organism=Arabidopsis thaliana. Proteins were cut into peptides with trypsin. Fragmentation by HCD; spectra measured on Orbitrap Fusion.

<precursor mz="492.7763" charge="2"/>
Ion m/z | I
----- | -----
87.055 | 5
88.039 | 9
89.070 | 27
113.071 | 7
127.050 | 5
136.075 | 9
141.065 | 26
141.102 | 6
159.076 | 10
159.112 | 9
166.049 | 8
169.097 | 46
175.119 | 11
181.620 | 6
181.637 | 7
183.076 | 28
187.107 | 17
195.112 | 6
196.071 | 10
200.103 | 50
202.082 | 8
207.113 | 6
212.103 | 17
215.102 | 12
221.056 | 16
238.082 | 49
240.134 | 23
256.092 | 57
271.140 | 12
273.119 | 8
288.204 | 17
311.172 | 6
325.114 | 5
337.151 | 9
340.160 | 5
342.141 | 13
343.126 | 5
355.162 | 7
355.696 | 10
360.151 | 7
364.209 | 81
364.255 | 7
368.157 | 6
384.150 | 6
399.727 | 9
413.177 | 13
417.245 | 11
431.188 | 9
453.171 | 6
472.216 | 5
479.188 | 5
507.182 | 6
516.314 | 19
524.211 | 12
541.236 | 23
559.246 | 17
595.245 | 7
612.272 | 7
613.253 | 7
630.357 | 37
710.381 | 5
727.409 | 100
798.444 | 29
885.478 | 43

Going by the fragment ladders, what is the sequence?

At charge 2+, a precursor m/z of 492.7763 gives a neutral mass of 983.538 Da.

y fragments, read from the C-terminus, starting with one water and one proton (19.018):
y1 175.119: +156.101 = R
y2 288.204: +113.085 = L/I
y3 417.245: +129.041 = E
y4 516.314: +99.069 = V
y5 630.357: +114.043 = N
y6 727.409: +97.052 = P
y7 798.444: +71.035 = A
y8 885.478: +87.034 = S
From the final y ion to the whole peptide (MH+): 99.07 = V

The spectrum is assigned to VSAPNVELR, calculated mass 983.540 Da. The ladders do not distinguish L from I.

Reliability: 0.99
Fragment annotation: y6 (727.409); y6++ (364.209); b2-H2O (169.097); y8 (885.478); y5 (630.357); y7 (798.444); int(SA-H2O) (141.065); b3-H2O (240.134); y4 (516.314); b2 (187.107); int(PN) (212.103); y2 (288.204); y3 (417.245); y1 (175.119); int(SA) (159.076); y6-NH3++ (355.696); a2 (159.112); y7++ (399.727); int(PNV) (311.172); y6-NH3 (710.381); imm. N (87.055)